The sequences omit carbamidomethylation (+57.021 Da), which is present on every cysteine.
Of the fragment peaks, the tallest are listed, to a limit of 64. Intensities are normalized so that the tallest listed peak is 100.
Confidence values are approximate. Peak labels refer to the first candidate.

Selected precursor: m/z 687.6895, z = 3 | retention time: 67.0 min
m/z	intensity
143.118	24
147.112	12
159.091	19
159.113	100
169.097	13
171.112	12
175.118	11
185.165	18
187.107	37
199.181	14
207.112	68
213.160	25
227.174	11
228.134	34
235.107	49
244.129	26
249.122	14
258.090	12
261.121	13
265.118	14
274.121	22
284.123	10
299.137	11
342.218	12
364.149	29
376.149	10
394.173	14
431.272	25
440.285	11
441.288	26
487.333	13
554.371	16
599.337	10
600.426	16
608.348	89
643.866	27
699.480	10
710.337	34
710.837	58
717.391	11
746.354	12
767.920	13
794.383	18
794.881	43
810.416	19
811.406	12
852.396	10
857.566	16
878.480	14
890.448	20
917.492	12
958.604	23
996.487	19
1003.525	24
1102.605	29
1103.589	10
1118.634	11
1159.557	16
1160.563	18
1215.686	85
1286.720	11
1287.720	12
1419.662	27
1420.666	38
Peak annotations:
  147.112 y1
  207.112 a2
  235.107 b2
  364.149 b3
  487.333 y4
  599.337 y11-H2O++
  600.426 y5
  608.348 y11++
  643.866 y12++
  699.480 y6
  717.391 y13++
  767.920 y14++
  958.604 y9
  1118.634 y10
  1215.686 y11
  1286.720 y12
  1287.720 y12 13C
Peptide call: YAEYTFAPCTGTVLALRK [very strong, 99%]
Molecular formula: C94H145N23O27S
Cleavages seen: 12 of 17
Protein: Alanine--tRNA ligase (A0A7M7QGL2)
Location: 496-513
Taxon: Nasonia vitripennis
Measured neutral mass: 2060.047 Da
Order taken from the database: Y1-A2, T10-T12, A15-R17
Looks chimeric with: SVGIDPAPYYWYTDQRK [z=3] - b2 187.107, b3 244.129, y3 431.272, y7 996.487, y8 1159.557, y10 1419.662

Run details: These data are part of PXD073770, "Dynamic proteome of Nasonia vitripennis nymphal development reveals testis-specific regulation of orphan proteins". Organism: Nasonia vitripennis. Digested with trypsin. Measured on Q Exactive HF.